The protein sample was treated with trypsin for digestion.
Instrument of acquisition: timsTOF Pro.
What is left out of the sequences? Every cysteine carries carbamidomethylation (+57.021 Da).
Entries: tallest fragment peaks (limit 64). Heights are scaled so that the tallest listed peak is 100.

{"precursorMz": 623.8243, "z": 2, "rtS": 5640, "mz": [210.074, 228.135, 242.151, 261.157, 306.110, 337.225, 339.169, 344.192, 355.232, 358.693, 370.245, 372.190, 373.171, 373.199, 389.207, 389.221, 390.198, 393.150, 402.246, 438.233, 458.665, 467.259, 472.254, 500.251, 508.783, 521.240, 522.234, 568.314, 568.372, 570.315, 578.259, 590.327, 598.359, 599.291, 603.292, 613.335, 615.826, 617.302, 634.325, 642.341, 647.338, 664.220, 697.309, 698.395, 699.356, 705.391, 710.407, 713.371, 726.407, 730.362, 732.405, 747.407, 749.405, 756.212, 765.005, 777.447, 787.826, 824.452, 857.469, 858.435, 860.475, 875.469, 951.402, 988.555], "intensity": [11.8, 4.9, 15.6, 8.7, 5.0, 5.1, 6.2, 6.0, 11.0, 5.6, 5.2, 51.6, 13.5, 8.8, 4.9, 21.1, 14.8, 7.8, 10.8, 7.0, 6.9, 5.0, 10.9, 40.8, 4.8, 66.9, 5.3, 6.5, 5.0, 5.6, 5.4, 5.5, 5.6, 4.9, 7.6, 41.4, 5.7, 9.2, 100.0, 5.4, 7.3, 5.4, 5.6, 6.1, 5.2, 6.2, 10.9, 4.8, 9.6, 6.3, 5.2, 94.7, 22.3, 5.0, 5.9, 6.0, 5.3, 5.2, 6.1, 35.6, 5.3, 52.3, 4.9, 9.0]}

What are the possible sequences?
1) (-18.01)-EFIQLLMENK, 90%

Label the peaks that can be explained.
m/z 634.325: y5
m/z 747.407: y6
m/z 521.240: y4
m/z 875.469: y7
m/z 372.190: b3
m/z 613.335: b5
m/z 500.251: b4
m/z 858.435: y7-NH3
m/z 389.221: internal FIQ
m/z 242.151: internal IQ
m/z 390.198: y3
m/z 373.171: y3-NH3
m/z 355.232: internal IQL
m/z 472.254: a4
m/z 617.302: y5-NH3
m/z 988.555: y8
m/z 261.157: y2
m/z 438.233: y7 2+
m/z 568.314: y9 2+
m/z 857.469: b7
m/z 344.192: a3

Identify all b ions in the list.
b3, b4, b5 and b7.

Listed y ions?
y2, y3, y4, y5, y6, y7, y8 and y9.

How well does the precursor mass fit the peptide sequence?
Calculation gives m/z 623.8286, hence an error of -7.0 ppm.

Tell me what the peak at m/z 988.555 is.
The peak at m/z 988.555 is y8: the last 8 residues (IQLLMENK), charge 1+.